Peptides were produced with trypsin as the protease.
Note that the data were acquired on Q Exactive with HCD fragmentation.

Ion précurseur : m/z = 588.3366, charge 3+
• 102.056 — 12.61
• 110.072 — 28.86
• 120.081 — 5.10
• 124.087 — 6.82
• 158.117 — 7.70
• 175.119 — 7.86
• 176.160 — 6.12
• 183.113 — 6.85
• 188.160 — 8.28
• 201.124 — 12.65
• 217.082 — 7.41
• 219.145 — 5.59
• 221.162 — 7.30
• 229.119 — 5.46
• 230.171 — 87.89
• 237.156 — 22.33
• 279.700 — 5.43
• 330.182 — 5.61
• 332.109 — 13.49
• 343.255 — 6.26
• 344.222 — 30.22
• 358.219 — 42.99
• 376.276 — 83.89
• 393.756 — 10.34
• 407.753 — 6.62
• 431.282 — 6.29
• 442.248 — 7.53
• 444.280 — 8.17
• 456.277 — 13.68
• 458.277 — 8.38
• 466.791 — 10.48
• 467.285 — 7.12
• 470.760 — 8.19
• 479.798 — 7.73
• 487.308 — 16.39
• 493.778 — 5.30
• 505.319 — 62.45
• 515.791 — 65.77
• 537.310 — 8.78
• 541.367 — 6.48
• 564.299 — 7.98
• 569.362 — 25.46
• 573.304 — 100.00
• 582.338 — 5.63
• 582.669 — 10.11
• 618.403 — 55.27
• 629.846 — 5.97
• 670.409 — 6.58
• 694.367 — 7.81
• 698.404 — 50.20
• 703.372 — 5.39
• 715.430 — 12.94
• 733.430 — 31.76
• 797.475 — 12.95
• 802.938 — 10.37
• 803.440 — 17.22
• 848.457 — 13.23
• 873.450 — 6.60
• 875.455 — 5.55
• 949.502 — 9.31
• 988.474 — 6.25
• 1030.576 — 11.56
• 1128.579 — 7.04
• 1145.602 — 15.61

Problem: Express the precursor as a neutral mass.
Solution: From (m/z − 1.00728) × 3 we get 1761.988 Da.

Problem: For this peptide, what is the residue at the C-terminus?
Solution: Residue: lysine (K).

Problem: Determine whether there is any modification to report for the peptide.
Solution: Yes (a TMT 6/10/11-plex tag on the N-terminus and a TMT 6/10/11-plex tag on K11).

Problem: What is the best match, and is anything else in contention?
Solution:
1. [+229.1629]-SRLEVTDDLEK[+229.1629], very high, 99%

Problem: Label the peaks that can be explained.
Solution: {"102.056": "imm. E", "183.113": "int. VT-H2O", "201.124": "int. VT", "217.082": "int. TD", "229.119": "int. EV", "230.171": "tag ion", "237.156": "b2 2+", "332.109": "int. TDD", "358.219": "b4 2+", "376.276": "y1", "407.753": "b5 2+", "456.277": "b2-NH3", "458.277": "b6 2+", "487.308": "y2-H2O", "505.319": "y2", "515.791": "b7 2+", "564.299": "b8-H2O 2+", "569.362": "b3-NH3", "573.304": "b8 2+", "582.338": "parent-H2O 3+", "582.669": "parent-H2O 3+ isotope", "618.403": "y3", "629.846": "b9 2+", "694.367": "b10 2+", "698.404": "b4-NH3", "715.430": "b4", "733.430": "y4", "797.475": "b5-NH3", "848.457": "y5", "949.502": "y6", "1030.576": "b7", "1128.579": "b8-NH3", "1145.602": "b8"}